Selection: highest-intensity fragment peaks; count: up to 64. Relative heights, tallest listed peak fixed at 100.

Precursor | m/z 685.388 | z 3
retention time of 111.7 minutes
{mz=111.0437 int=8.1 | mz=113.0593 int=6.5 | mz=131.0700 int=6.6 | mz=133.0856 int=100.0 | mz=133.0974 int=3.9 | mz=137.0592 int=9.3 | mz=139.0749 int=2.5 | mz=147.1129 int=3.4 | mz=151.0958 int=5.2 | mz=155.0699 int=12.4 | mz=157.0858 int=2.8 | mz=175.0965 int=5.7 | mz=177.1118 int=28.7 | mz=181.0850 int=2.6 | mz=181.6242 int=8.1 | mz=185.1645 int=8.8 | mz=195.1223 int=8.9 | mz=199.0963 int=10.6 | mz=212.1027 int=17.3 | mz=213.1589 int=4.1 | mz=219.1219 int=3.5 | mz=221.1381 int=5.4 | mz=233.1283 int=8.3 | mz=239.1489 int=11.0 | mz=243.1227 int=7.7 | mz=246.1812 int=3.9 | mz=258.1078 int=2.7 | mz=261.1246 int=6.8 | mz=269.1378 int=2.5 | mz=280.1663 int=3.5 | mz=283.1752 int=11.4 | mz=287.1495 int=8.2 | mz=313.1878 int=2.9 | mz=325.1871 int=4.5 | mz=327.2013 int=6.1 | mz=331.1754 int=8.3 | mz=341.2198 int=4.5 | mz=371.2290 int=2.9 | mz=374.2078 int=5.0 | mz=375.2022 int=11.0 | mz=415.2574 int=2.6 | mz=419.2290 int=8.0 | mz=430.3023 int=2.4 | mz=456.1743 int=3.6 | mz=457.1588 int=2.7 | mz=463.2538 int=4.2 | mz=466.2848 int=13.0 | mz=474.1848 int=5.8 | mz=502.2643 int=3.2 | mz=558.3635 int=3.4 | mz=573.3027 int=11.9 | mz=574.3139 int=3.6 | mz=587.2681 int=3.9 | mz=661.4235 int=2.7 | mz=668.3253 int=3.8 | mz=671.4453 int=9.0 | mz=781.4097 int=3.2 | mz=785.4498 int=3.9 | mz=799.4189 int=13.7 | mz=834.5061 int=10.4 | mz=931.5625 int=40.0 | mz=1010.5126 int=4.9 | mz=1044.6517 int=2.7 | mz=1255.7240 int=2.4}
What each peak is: y8 931.5625, b7 799.4189, y8^2 466.2848, int PYLQA 573.3027, y7 834.5061, y6 671.4453, a2 185.1645, int QETD 474.1848, int LPY 374.2078, b9 1010.5126, b3 341.2198, int LPN 325.1871, b2 213.1589, y2 246.1812, b6-H2O 668.3253, y1 147.1129, y5 558.3635, b7-H2O 781.4097, int PYLQ 502.2643, int LQA 313.1878, y9 1044.6517, y11 1255.7240, y4 430.3023
Candidates, best first:
1) LVQETDLPNLPYLQAIVK (prob. 99%)
PTMs: none | Bonds covered: 11 of 17 | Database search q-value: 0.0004 | Neutral mass: 2053.142 Da

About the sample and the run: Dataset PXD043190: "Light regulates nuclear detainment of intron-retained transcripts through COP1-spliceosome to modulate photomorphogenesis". Biological source: Arabidopsis thaliana. The proteins underwent trypsin digestion. The spectra come from Orbitrap Fusion, and fragmentation was by HCD.